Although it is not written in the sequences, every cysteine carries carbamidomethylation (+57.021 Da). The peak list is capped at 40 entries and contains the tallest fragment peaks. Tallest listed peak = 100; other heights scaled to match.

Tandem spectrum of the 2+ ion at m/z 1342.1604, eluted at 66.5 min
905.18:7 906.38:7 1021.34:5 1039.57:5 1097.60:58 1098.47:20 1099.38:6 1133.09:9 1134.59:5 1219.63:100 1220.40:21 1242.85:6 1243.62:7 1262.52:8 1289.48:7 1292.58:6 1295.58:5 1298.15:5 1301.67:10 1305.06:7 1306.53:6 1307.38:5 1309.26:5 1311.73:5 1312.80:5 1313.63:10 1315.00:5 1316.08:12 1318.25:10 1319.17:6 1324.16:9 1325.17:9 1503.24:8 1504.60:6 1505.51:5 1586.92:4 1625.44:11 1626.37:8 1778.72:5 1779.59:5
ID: AQGYSVGSSLVEEDKLDLANSLMEK - 90%
Mods: none; Cleavages seen: 2 of 24; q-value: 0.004; Neutral mass: 2682.306 Da; Residues the ladder does not order: A1-Q2, G3-D17, L18-K25
Peak assignments:
905.18 7 unassigned
906.38 7 unassigned
1021.34 5 unassigned
1039.57 5 unassigned
1097.60 58 unassigned
1098.47 20 unassigned
1099.38 6 unassigned
1133.09 9 unassigned
1134.59 5 unassigned
1219.63 100 unassigned
1220.40 21 unassigned
1242.85 6 y23++
1243.62 7 y11-H2O
1262.52 8 unassigned
1289.48 7 b13-H2O
1292.58 6 unassigned
1295.58 5 unassigned
1298.15 5 unassigned
1301.67 10 unassigned
1305.06 7 unassigned
1306.53 6 unassigned
1307.38 5 unassigned
1309.26 5 unassigned
1311.73 5 unassigned
1312.80 5 unassigned
1313.63 10 unassigned
1315.00 5 unassigned
1316.08 12 unassigned
1318.25 10 unassigned
1319.17 6 unassigned
1324.16 9 unassigned
1325.17 9 unassigned
1503.24 8 unassigned
1504.60 6 unassigned
1505.51 5 unassigned
1586.92 4 unassigned
1625.44 11 unassigned
1626.37 8 unassigned
1778.72 5 b17
1779.59 5 b17 13C

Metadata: Proteins were cut into peptides with trypsin. How were the ions fragmented? By CID. Fragment tolerance: 0.5 m/z.